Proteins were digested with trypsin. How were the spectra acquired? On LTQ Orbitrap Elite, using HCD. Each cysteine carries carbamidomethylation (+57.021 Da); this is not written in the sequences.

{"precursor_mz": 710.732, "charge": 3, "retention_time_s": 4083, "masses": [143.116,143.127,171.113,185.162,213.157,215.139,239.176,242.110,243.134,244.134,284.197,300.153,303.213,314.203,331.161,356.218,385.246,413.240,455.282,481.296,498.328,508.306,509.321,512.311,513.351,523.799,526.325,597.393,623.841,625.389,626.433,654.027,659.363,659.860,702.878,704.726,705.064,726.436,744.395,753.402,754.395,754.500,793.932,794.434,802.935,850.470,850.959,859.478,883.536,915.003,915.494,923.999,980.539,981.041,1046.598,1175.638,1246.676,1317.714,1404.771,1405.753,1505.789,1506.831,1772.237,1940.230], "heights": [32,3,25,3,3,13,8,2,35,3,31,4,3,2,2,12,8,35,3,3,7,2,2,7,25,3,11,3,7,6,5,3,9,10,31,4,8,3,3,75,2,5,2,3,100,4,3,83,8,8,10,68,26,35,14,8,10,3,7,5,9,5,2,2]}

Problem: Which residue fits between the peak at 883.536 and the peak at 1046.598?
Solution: A residue mass of 163.063, that of tyrosine (Y), matches the observed gap of 163.062.

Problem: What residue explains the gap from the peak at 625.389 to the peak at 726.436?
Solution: For a gap of 101.047, the match is threonine (T), with residue mass 101.048.

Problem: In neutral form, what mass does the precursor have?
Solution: (m/z − 1.00728) × 3 = 2129.174 Da.

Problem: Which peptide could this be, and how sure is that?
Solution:
  GLLEIVTSAAEYEQLPIRK, 99%

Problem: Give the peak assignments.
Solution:
m/z 143.116: a2
m/z 171.113: b2
m/z 213.157: int IV
m/z 215.139: int LE-CO
m/z 243.134: int LE
m/z 284.197: b3
m/z 303.213: y2
m/z 331.161: int TSAA
m/z 356.218: int LLE
m/z 385.246: a4
m/z 413.240: b4
m/z 498.328: a5
m/z 513.351: y4
m/z 523.799: y8(2+)
m/z 526.325: b5
m/z 597.393: a6
m/z 623.841: y10(2+)
m/z 625.389: b6
m/z 626.433: y5
m/z 654.027: y17(3+)
m/z 659.363: y11(2+)
m/z 659.860: y11(2+) M+1
m/z 702.878: y12(2+)
m/z 704.726: parent-H2O(3+)
m/z 705.064: parent-H2O(3+) M+1
m/z 726.436: b7
m/z 744.395: y13-H2O(2+)
m/z 753.402: y13(2+)
m/z 754.500: y6
m/z 793.932: y14-H2O(2+)
m/z 794.434: y14-H2O(2+) M+1
m/z 802.935: y14(2+)
m/z 850.470: y15-H2O(2+)
m/z 850.959: y15-NH3(2+)
m/z 859.478: y15(2+)
m/z 883.536: y7
m/z 915.494: y16-NH3(2+)
m/z 923.999: y16(2+)
m/z 980.539: y17(2+)
m/z 981.041: y17(2+) M+1
m/z 1046.598: y8
m/z 1175.638: y9
m/z 1246.676: y10
m/z 1317.714: y11
m/z 1505.789: y13